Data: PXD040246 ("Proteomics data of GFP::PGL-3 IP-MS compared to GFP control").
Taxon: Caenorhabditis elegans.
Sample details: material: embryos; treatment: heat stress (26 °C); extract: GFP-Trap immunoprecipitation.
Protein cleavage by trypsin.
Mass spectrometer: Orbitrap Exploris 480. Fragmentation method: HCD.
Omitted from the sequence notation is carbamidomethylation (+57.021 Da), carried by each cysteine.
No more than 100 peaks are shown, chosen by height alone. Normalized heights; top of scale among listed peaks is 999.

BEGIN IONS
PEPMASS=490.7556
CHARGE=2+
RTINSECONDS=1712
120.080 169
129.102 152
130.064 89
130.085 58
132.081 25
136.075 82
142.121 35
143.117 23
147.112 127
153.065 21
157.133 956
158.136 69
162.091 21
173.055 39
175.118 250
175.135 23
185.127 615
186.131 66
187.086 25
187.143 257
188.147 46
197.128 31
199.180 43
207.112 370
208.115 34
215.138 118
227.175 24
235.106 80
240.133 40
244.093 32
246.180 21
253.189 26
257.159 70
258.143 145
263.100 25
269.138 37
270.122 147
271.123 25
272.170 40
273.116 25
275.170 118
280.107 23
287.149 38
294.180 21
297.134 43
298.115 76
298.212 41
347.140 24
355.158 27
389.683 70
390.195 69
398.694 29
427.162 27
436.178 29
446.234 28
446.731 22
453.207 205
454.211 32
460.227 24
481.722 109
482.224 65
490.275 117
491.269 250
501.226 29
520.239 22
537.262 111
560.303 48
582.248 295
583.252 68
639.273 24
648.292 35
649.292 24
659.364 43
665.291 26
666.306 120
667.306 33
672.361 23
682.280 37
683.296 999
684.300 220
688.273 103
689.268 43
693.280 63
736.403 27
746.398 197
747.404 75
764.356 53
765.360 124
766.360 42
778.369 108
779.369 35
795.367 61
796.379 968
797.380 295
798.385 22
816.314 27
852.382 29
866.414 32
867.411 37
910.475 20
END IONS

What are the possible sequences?
ALLTEYDR
How sure: good
Other possibilities: none close

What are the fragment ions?
136.075 (immonium Y); 157.133 (a2); 158.136 (a2+i); 175.118 (y1); 185.127 (b2); 186.131 (b2+i); 187.143 (internal LT-CO); 188.147 (internal LT-CO+i); 197.128 (internal LT-H2O); 199.180 (internal LL-CO); 215.138 (internal LT); 227.175 (internal LL); 273.116 (y2-NH3); 298.212 (b3); 398.694 (y6^2); 436.178 (y3-NH3); 446.234 (y7-H2O^2); 453.207 (y3); 454.211 (y3+i); 582.248 (y4); 583.252 (y4+i); 665.291 (y5-H2O); 683.296 (y5); 684.300 (y5+i); 778.369 (y6-H2O); 779.369 (y6-H2O+i); 796.379 (y6); 797.380 (y6+i); 798.385 (y6+2i)

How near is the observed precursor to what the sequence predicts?
A theoretical m/z of 490.7560 puts the error at -0.8 ppm.

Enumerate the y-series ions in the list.
y1, y3, y4, y5 and y6.

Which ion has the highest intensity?
The signal at m/z 683.296 is annotated y5: the last 5 residues (TEYDR), charge 1+.